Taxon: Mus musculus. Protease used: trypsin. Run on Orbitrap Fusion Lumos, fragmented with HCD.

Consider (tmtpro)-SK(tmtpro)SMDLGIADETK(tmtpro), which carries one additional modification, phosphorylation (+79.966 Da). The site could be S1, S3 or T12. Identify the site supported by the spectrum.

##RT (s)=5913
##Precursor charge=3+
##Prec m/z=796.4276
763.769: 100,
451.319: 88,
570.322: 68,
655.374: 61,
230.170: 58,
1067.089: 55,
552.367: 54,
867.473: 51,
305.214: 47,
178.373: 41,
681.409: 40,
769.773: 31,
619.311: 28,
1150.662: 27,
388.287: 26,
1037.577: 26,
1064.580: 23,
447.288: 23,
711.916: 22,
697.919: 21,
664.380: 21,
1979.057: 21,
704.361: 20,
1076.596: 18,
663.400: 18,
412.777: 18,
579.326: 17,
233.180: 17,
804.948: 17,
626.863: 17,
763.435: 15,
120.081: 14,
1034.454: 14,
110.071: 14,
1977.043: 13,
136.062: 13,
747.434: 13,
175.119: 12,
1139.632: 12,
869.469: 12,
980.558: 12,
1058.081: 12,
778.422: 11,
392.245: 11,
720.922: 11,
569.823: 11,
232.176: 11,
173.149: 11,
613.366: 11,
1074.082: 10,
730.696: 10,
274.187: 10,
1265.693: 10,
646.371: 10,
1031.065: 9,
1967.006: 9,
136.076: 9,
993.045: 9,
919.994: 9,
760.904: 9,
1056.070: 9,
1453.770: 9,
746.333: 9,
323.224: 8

Placement on S3 fits b1 at 392.245 and b2²⁺ at 412.777; placement on S1 does not. There is a fit between y2 at 552.367, y3 at 681.409 and y5 at 867.473 and S3, and none between y2 at 552.367, y3 at 681.409 and y5 at 867.473 and T12. The site is S3, that is, (tmtpro)-SK(tmtpro)S(ph)MDLGIADETK(tmtpro).

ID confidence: secure
Assigned peaks:
m/z 305.214: intact tag
m/z 392.245: b1
m/z 412.777: b2²⁺
m/z 447.288: b3-H3PO4²⁺
m/z 451.319: y1
m/z 552.367: y2
m/z 570.322: b5-H3PO4²⁺
m/z 619.311: b5²⁺
m/z 626.863: b6-H3PO4²⁺
m/z 655.374: b7-H3PO4²⁺
m/z 663.400: y3-H2O
m/z 664.380: y3-NH3
m/z 681.409: y3
m/z 704.361: b7²⁺
m/z 711.916: b8-H3PO4²⁺
m/z 747.434: b9-H3PO4²⁺
m/z 760.904: b8²⁺
m/z 763.769: p-H3PO4³⁺
m/z 778.422: y4-H2O
m/z 804.948: b10-H3PO4²⁺
m/z 867.473: y5
m/z 869.469: b11-H3PO4²⁺
m/z 919.994: b12-H3PO4²⁺
m/z 980.558: y6
m/z 1037.577: y7
m/z 1139.632: b5-H3PO4
m/z 1150.662: y8
m/z 1265.693: y9